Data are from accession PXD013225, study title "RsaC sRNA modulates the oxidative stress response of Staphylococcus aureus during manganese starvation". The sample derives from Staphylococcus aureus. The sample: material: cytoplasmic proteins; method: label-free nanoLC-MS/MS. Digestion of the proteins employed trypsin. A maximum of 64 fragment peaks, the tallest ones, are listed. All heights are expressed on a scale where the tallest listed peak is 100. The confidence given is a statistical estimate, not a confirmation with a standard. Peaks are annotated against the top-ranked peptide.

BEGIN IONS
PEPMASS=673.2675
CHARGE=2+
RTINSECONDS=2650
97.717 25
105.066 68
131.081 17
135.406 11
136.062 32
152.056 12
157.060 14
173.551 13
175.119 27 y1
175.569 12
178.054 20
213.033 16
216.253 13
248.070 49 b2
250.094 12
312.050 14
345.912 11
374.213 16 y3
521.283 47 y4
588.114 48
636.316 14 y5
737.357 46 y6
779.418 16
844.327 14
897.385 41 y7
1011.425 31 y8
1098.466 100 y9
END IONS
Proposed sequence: SC[Carbamidomethyl]SNC[Carbamidomethyl]TDFQAR - 0.99
PTMs: carbamidomethylation on C2 and carbamidomethylation on C5
Precursor mass error: +1.3 ppm
Bond coverage: 8 of 10
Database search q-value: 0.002
Observed mass: 1344.520 Da
Cleavage: one end was not made by the enzyme
Order not fixed by the main ion series: S1-C2, Q9-A10